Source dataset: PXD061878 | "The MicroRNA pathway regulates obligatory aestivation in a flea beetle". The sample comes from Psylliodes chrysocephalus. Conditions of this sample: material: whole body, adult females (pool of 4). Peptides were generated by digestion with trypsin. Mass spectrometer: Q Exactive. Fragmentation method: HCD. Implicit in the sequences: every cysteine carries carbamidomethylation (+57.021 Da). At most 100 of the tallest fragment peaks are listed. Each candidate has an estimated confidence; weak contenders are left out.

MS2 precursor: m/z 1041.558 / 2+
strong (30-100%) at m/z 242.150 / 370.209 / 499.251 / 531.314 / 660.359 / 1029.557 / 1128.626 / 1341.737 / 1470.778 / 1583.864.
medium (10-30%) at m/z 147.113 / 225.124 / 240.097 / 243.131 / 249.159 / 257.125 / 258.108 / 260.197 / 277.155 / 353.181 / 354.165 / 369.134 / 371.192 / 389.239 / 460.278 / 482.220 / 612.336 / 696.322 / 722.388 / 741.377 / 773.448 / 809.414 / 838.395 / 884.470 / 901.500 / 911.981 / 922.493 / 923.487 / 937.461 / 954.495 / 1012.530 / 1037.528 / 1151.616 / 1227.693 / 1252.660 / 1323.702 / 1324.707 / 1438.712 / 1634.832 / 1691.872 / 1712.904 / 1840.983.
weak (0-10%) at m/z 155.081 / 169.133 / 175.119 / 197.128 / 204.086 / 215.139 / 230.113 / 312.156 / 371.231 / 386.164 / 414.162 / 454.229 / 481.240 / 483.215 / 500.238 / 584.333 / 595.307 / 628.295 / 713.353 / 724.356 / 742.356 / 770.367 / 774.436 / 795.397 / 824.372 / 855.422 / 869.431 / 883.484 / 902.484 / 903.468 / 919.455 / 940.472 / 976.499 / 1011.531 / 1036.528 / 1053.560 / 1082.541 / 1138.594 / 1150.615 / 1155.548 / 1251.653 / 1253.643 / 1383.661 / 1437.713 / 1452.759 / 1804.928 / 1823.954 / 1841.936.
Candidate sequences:
1) LQQELENVVQQLEAAELK (very high, 99%)
Modifications: none; Formula: C90H152N24O32; Calculated monoisotopic mass: 2081.1004 Da; Share of listed intensity explained: 68%; Observed mass: 2081.101 Da; Residues whose order the peaks leave open: L1-Q2
Fragment matches: 147.11 y1, 225.12 b2-17, 230.11 QE-28 internal, 240.10 QE-18 internal, 242.15 b2, 257.13 QQ internal, 258.11 QE internal, 260.20 y2, 353.18 b3-17, 370.21 b3, 371.19 QEL internal, 371.23 y3-18, 386.16 QQE internal, 389.24 y3, 460.28 y4, 481.24 b4-18, 482.22 b4-17, 499.25 b4, 500.24 QELE internal, 531.31 y5, 595.31 b5-17, 612.34 b5, 660.36 y6, 724.36 b6-17, 741.38 b6, 773.45 y7, 838.40 b7-17, 855.42 b7, 883.48 y8-18, 884.47 y8-17, 901.50 y8, 911.98 y16-18^2, 937.46 b8-17, 954.50 b8, 976.50 y17-17^2, 1012.53 y9-17, 1029.56 y9, 1036.53 b9-17, 1053.56 b9, 1128.63 y10, 1227.69 y11, 1324.71 y12-17, 1341.74 y12, 1452.76 y13-18, 1470.78 y13, 1583.86 y14, 1712.90 y15, 1823.95 y16-17